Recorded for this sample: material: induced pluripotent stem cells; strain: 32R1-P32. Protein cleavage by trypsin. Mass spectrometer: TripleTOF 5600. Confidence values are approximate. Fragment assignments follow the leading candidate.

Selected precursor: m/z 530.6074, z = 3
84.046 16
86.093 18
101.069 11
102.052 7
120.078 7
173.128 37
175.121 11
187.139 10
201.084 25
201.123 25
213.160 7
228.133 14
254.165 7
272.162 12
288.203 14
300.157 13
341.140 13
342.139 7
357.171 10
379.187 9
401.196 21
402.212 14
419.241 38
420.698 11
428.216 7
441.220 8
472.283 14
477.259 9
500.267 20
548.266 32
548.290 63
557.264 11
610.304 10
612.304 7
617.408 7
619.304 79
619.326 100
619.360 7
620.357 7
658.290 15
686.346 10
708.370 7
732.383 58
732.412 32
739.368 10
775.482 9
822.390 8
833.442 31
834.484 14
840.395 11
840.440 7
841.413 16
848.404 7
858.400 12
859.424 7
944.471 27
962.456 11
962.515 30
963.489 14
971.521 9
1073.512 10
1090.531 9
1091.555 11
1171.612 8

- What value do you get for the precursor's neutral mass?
  In daltons, 1588.800, from (m/z − 1.00728) × 3.

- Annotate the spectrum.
  y1 at 175.121, y2 at 288.203, y3 at 419.241, y4 at 548.290, y5 at 619.326, y6 at 732.412, y7 at 833.442, y8 at 962.515, b2 at 201.123, b3 at 272.162, b4 at 401.196, b5 at 500.267, b9 at 971.521, y3-NH3 at 402.212, y8-H2O at 944.471, y9-NH3 at 1073.512, y10-H2O at 1171.612, y12-H2O++ at 686.346, b7-H2O at 739.368, b8-H2O at 840.395, a2 at 173.128, int. VAE at 300.157, int. AEVQ at 428.216

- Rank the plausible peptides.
  TVAEVQETLAEMIR
Estimated probability: 0.99

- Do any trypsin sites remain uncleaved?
  The peptide contains none.

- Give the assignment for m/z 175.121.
  m/z 175.121 is y1: the last residue (R), charge 1+.